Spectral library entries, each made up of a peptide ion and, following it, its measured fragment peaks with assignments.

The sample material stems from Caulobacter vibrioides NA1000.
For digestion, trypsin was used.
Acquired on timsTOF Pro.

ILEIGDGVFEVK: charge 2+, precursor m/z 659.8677
215.14; 34
226.15; 33
227.17; 127 (b(2))
243.13; 116 (int. LE)
246.18; 41 (y(2))
254.15; 28
282.14; 24
283.14; 66
328.22; 69 (a(3))
331.15; 22
331.17; 23
332.12; 23
351.17; 28
356.22; 447 (b(3))
375.22; 38 (y(3))
376.18; 48 (int. VFE)
397.18; 54
413.23; 46
430.21; 24
441.31; 93
448.22; 25
504.28; 60 (y(4)-H2O)
522.29; 368 (y(4))
525.27; 24
526.27; 49
532.29; 23
541.30; 32
543.27; 57
553.27; 38
554.26; 27
563.32; 36
571.27; 60
571.28; 33
587.25; 43
589.30; 24
605.25; 48
605.30; 57
628.86; 25
641.36; 42 (b(6))
650.86; 46 (precursor-H2O^2)
666.34; 37
678.38; 321 (y(6))
684.37; 76
690.34; 23
704.32; 55
718.35; 131
727.48; 49
776.44; 47
793.41; 233 (y(7))
817.41; 28
830.47; 30
831.43; 56
847.38; 33
848.49; 27
850.43; 1000 (y(8))
901.52; 61
946.44; 28
946.50; 23
963.51; 508 (y(9))
1003.56; 48
1074.55; 123 (y(10)-H2O)
1076.60; 49
1092.56; 667 (y(10))
1205.63; 137 (y(11))
Certainty: firm, 99%

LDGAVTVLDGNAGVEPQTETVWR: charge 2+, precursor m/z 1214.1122
361.20; 25 (y(2))
362.20; 13
456.24; 18 (b(5))
460.27; 22 (y(3))
525.26; 13
539.28; 22 (b(6)-H2O)
557.29; 19 (b(6))
561.31; 19 (y(4))
638.35; 10 (b(7)-H2O)
639.35; 15
656.36; 45 (b(7))
670.38; 11
672.39; 10
769.44; 24 (b(8))
791.40; 23 (y(6))
806.42; 10
884.48; 35 (b(9))
1016.51; 96 (y(8))
1107.05; 10
1126.57; 21 (b(12))
1145.55; 42 (y(9))
1145.57; 18
1282.66; 17 (b(14))
1301.65; 16 (y(11))
2409.19; 111
2410.05; 15
2426.08; 82
2427.21; 1000 (precursor)
Certainty: firm, 99%

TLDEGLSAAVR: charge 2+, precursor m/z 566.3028
201.12; 28 (int. LS)
217.08; 40
302.10; 66 (int. DEG)
312.15; 46 (b(3)-H2O)
312.16; 27
328.20; 31 (y(3)-NH3)
330.16; 91
330.16; 104 (b(3))
341.13; 26
358.16; 23 (int. LDE)
359.17; 26
376.15; 45
387.18; 39
401.20; 23
401.21; 23
415.19; 35 (int. LDEG)
416.26; 68 (y(4))
441.20; 41 (b(4)-H2O)
441.23; 22
459.21; 24 (b(4))
470.22; 67
473.28; 25
474.78; 32
486.27; 25 (y(5)-NH3)
494.24; 27
498.22; 39 (b(5)-H2O)
503.29; 491 (y(5))
510.25; 28
510.27; 44
516.23; 64 (b(5))
531.19; 22
533.24; 90
550.26; 31
557.29; 56 (precursor-H2O^2)
557.81; 27
558.27; 35
608.31; 26
616.38; 202 (y(6))
628.33; 26
635.00; 24
644.29; 25
646.31; 136
647.33; 32
673.40; 636 (y(7))
677.36; 49
681.28; 26
683.38; 27
720.44; 22
725.36; 25
759.40; 114
784.42; 38 (y(8)-H2O)
802.44; 379 (y(8))
807.39; 31
809.44; 26
893.44; 31
899.46; 161 (y(9)-H2O)
917.47; 1000 (y(9))
922.46; 68
927.44; 29
969.47; 32
993.49; 22
1030.56; 39 (y(10))
1131.60; 71 (precursor)
1134.54; 62
Certainty: firm, 99%